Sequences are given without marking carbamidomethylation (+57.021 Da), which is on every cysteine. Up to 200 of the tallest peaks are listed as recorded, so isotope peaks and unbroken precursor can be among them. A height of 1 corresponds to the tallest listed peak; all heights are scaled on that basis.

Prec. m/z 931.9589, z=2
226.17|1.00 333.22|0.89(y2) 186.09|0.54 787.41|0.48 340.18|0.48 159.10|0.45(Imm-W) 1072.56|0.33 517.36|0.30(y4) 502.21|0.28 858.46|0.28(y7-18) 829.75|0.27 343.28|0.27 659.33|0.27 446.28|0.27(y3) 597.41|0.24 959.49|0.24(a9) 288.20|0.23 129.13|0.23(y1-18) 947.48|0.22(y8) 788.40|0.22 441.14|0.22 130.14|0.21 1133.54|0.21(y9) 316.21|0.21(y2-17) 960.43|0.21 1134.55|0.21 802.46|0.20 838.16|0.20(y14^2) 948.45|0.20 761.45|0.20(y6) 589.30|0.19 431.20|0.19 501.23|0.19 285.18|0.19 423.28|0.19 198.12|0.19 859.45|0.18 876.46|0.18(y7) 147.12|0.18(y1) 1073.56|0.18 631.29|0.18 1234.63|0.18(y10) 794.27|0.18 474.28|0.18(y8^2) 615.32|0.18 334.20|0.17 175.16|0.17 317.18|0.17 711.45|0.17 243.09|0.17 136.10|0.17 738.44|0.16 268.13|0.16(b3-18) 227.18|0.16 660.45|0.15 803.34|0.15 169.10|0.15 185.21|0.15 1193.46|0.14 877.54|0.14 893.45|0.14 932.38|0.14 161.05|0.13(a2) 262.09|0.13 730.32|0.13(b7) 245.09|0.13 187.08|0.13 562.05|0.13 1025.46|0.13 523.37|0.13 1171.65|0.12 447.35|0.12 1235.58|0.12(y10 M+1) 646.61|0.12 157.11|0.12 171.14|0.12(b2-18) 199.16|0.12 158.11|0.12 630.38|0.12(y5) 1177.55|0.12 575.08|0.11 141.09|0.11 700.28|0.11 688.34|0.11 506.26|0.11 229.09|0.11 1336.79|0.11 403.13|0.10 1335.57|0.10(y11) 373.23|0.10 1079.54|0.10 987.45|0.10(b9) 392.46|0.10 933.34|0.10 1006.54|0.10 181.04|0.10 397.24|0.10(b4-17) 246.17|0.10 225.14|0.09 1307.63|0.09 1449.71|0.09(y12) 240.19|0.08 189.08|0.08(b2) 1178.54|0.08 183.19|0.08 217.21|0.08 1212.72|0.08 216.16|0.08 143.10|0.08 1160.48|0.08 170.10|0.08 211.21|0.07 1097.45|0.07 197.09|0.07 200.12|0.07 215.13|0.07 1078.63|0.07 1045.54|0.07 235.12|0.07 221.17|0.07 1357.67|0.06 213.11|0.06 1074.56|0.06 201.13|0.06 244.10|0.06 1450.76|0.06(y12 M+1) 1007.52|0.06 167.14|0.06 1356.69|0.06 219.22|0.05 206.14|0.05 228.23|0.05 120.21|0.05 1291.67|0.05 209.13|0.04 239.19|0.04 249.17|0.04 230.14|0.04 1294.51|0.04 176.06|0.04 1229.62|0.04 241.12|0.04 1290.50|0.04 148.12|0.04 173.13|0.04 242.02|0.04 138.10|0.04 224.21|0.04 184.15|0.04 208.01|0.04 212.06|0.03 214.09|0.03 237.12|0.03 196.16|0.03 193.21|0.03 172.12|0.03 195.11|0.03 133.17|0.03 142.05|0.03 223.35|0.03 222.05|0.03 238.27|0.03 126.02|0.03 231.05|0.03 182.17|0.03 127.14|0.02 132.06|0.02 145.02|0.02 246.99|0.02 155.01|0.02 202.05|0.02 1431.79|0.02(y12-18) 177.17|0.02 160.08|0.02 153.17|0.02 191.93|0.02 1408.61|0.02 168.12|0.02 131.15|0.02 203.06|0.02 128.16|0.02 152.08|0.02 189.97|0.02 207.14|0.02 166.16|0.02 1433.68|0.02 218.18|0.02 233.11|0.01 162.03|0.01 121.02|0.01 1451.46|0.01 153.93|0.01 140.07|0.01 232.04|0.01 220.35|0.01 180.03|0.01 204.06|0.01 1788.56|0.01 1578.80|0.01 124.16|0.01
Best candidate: TSPQNTTWADMLAIWK - firm, 99%
Modifications: none | Formula: C84H127N21O25S | Monoisotopic mass: 1861.9033 Da | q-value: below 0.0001 | Measured neutral mass: 1861.903 Da | Order not fixed by the main ion series: T1-S2, P3-Q4

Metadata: Sampled organism(s): Mycolicibacterium smegmatis. Experimental condition: material: whole cells; medium: Middlebrook 7H9; time: mid-exponential phase (OD600 0.8); genotype: nagA deletion mutant. Enzymatic digestion was performed using trypsin. The experiment used Orbitrap Fusion as its mass spectrometer. Fragment tolerance: 0.5 m/z.